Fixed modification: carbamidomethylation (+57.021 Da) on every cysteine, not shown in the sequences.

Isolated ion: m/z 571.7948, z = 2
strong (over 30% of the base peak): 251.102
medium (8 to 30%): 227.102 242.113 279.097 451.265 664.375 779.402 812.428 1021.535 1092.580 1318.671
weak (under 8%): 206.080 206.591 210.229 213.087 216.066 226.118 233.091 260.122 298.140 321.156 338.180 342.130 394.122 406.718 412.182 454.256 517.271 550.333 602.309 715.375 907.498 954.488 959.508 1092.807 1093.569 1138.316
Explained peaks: b3-H2O at 242.113, b3 at 260.122, y7 2+ at 406.718, y4 at 517.271, y6 at 715.375, y7 at 812.428, y9 at 954.488
Top hit: STAAPPTPWSK
How sure: 90%
Chemical formula: C52H79N13O16; Theoretical neutral mass: 1141.5768 Da; Precursor error: -1.5 ppm; Explained intensity: 14%; Bonds covered: 5 of 10; From protein: Carboxysome assembly protein CcmM (ccmM, O30711); Position in protein: 5-15; Residues the ladder does not order: S1-T2, P6-T7, P8-K11

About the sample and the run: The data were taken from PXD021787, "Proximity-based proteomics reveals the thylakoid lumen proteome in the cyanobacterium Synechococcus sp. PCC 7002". The study covers Synechococcus sp. and Picosynechococcus sp. PCC 7002. Recorded for this sample: strain: PCC 7002; material: cells; medium: A+ medium, 37 °C, continuous light; treatment: biotin-phenol 2.5 mM 30 min then H2O2 10 mM 1 min (APEX2 labelling); extract: streptavidin enrichment of biotinylated proteins, on-bead trypsin digest. Proteins were cut into peptides with trypsin. Mass spectrometer: Q Exactive HF-X. Fragment m/z values are singly charged equivalents where a charge could be assigned, and as recorded otherwise.